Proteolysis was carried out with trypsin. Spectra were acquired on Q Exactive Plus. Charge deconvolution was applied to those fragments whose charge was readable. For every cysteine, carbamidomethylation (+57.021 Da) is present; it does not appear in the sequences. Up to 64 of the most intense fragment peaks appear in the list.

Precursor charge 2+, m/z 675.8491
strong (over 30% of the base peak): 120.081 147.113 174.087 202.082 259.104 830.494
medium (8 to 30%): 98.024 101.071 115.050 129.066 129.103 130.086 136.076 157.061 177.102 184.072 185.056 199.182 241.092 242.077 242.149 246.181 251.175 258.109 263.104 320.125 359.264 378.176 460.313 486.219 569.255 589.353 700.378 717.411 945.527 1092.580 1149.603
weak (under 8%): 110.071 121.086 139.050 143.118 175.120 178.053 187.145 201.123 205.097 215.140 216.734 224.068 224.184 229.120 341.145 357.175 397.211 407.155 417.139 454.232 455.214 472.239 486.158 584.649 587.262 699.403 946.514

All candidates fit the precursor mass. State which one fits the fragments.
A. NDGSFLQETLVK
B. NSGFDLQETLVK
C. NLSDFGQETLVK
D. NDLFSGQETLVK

B: NSGFDLQETLVK. b and y ions matched in the spectrum: 7 for A, 12 for B, 6 for C and 6 for D.

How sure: 0.99
Ions assigned:
m/z 101.071: imm(Q)
m/z 120.081: imm(F)
m/z 129.103: y(1)-H2O
m/z 130.086: y(1)-NH3
m/z 147.113: y(1)
m/z 174.087: a(2)
m/z 177.102: int. GF-CO
m/z 184.072: b(2)-H2O
m/z 185.056: b(2)-NH3
m/z 187.145: int. TL-CO
m/z 201.123: int. DL-CO
m/z 202.082: b(2)
m/z 205.097: int. GF
m/z 215.140: int. TL
m/z 229.120: int. DL
m/z 241.092: b(3)-H2O
m/z 242.077: b(3)-NH3
m/z 242.149: int. LQ
m/z 246.181: y(2)
m/z 258.109: int. QE
m/z 259.104: b(3)
m/z 263.104: int. FD
m/z 320.125: int. GFD
m/z 357.175: int. DLQ
m/z 359.264: y(3)
m/z 407.155: int. SGFD
m/z 460.313: y(4)
m/z 472.239: int. LQET
m/z 486.219: int. DLQE
m/z 589.353: y(5)
m/z 699.403: y(6)-H2O
m/z 700.378: y(6)-NH3
m/z 717.411: y(6)
m/z 830.494: y(7)
m/z 945.527: y(8)
m/z 1092.580: y(9)
m/z 1149.603: y(10)